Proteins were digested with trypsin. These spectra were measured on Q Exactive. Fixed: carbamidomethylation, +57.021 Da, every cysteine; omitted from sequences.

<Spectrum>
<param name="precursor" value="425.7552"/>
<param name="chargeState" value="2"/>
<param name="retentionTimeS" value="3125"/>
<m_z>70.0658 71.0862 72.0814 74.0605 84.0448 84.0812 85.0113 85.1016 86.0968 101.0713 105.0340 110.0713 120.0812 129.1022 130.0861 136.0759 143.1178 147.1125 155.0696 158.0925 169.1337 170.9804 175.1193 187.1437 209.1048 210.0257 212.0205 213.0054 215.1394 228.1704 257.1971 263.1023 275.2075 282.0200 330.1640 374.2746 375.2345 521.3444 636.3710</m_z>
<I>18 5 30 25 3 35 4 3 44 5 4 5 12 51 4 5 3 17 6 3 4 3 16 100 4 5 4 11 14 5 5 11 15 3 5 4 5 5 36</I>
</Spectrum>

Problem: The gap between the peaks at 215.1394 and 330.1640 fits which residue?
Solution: The spacing comes out at 115.0246. That corresponds to aspartate (D), residue mass 115.0269.

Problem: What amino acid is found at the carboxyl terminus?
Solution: The residue is lysine (K).

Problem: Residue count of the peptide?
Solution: Number of residues: 7.

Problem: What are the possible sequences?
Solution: TLDFVKK (very strong, 99%)

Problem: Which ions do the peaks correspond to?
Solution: a(2) (187.1437); y(1)-H2O (129.1022); immonium L/I (86.0968); y(5) (636.3710); immonium K-NH3 (84.0812); immonium V (72.0814); a(1) (74.0605); y(1) (147.1125); y(2) (275.2075); b(2) (215.1394); immonium F (120.0812); internal-DF (263.1023); y(4) (521.3444); internal-VK (228.1704); b(3) (330.1640); y(6) 2+ (375.2345); y(2)-H2O (257.1971); y(1)-NH3 (130.0861); y(3) (374.2746)

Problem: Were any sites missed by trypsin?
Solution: 1, on the C-terminal side of K6.

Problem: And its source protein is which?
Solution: FACT complex subunit spt16 (dre4, Q8IRG6), residues 330 to 336.

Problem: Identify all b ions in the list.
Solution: b2 and b3.